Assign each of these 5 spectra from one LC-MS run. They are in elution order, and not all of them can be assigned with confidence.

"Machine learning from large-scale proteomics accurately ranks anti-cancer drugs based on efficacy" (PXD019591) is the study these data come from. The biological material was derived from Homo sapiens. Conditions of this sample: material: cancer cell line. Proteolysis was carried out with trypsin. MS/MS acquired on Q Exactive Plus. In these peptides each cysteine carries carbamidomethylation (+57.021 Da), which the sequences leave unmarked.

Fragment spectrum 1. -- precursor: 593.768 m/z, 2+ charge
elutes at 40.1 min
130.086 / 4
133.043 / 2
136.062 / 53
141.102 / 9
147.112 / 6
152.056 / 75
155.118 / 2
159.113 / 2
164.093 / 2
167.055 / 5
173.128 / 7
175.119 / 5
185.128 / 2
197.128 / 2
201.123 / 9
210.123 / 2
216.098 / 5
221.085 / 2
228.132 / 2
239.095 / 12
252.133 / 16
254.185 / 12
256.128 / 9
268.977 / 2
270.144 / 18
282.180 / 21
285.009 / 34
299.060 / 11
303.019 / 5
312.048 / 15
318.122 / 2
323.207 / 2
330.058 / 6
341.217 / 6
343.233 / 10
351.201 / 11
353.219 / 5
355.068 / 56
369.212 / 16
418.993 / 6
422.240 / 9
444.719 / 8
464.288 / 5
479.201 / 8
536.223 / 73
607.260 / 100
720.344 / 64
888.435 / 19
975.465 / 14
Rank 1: ISS(+79.97)VLAGGSCR
Assignment confidence: 99%
Not ruled out: none
Modifications: phosphorylation on S3
Calculated monoisotopic mass: 1185.5213 Da
Backbone bonds with an ion: 6 of 10
Order not shown by the fragments: I1-S2, S3-V4, G8-C10
Ion assignments:
- 133.043: C(cam) immonium
- 173.128: a2+
- 175.119: y1+
- 185.128: int(LA)
- 201.123: b2+
- 270.144: b3-H3PO4+
- 318.122: y2-NH3+
- 341.217: int(VLAG)
- 369.212: b4-H3PO4+
- 444.719: y9-H3PO4++
- 479.201: y4+
- 536.223: y5+
- 607.260: y6+
- 720.344: y7+
- 888.435: y9-H3PO4+
- 975.465: y10-H3PO4+

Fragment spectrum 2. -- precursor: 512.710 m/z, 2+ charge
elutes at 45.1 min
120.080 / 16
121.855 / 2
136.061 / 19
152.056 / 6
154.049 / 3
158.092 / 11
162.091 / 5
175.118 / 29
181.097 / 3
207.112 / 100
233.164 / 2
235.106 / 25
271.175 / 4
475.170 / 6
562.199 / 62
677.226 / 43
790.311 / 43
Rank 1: SFLDSGY(+79.97)R
Assignment confidence: 99%
Not ruled out: none
Modifications: phosphorylation on Y7
Calculated monoisotopic mass: 1023.4063 Da
Backbone bonds with an ion: 5 of 7
Order not shown by the fragments: S1-F2, G6-Y7
Ion assignments:
- 120.080: F immonium
- 158.092: y1-NH3+
- 175.118: y1+
- 207.112: a2+
- 235.106: b2+
- 475.170: y3+
- 562.199: y4+
- 677.226: y5+
- 790.311: y6+

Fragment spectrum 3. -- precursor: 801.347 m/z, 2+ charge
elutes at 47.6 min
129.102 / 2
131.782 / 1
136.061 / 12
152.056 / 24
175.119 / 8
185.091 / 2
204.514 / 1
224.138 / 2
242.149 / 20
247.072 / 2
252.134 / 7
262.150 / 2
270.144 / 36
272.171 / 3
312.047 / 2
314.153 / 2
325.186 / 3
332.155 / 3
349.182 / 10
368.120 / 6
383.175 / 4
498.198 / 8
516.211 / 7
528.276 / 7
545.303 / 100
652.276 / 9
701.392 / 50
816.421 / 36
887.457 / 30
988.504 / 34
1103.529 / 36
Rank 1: SS(+79.97)LMDTADGVPVSSR
Assignment confidence: 75%
Not ruled out: S(+79.97)SLMDTADGVPVSSR (prob. 25%)
Ion assignments under the best match:
- 175.119: y1+
- 247.072: int(MD)
- 262.150: y2+
- 270.144: b3-H3PO4+
- 332.155: y3-NH3+
- 349.182: y3+
- 368.120: b3+
- 516.211: b5-H3PO4+
- 528.276: y5-NH3+
- 545.303: y5+
- 701.392: y7+
- 816.421: y8+
- 887.457: y9+
- 988.504: y10+
- 1103.529: y11+

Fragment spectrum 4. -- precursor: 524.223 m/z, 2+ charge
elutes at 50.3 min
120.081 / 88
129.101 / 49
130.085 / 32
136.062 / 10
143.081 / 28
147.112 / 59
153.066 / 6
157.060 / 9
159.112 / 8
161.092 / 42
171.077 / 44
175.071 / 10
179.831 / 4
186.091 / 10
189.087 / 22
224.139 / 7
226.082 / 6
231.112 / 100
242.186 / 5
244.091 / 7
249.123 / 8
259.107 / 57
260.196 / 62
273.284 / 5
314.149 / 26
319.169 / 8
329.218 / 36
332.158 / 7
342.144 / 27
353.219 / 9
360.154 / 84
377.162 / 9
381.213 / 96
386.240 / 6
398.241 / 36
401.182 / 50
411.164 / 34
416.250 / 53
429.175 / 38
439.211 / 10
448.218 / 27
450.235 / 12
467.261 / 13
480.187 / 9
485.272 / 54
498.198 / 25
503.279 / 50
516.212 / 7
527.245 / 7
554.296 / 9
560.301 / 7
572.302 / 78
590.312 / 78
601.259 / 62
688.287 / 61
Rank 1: (-17.03)-QFTSSSS(+79.97)IK
Assignment confidence: 90%
Not ruled out: (-17.03)-QFTSSS(+79.97)SIK (prob. 10%)
Modifications: cyclisation to pyroglutamate on the N-terminus and phosphorylation on S7
Calculated monoisotopic mass: 1046.4322 Da
Backbone bonds with an ion: 5 of 8
Order not shown by the fragments: Q1-F2, S5-S7
Ion assignments under the best match:
- 120.081: F immonium
- 129.101: y1-H2O+
- 130.085: y1-NH3+
- 147.112: y1+
- 157.060: int(SS-H2O)
- 161.092: int(TS-CO)
- 171.077: int(TS-H2O)
- 175.071: int(SS)
- 189.087: int(TS)
- 231.112: a2+
- 242.186: y2-H2O+
- 249.123: int(FT)
- 259.107: b2+
- 260.196: y2+
- 329.218: y3-H3PO4+
- 332.158: a3+
- 342.144: b3-H2O+
- 360.154: b3+
- 416.250: y4-H3PO4+
- 429.175: b4-H2O+
- 503.279: y5-H3PO4+
- 590.312: y6-H3PO4+
- 601.259: y5+
- 688.287: y6+

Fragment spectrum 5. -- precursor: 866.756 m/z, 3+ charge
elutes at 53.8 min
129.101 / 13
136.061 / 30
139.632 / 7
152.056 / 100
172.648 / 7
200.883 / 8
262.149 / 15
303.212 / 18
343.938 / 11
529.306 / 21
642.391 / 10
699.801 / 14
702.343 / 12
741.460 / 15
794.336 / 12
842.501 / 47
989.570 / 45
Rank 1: KIEEAMDGSET(+79.97)PQLFTVLPEKR
Assignment confidence: 70%
Not ruled out: KIEEAMDGS(+79.97)ETPQLFTVLPEKR (prob. 20%)
Ion assignments under the best match:
- 303.212: y2+
- 529.306: y4+
- 642.391: y5+
- 699.801: b13-H3PO4++
- 702.343: b6+
- 741.460: y6+
- 842.501: y7+
- 989.570: y8+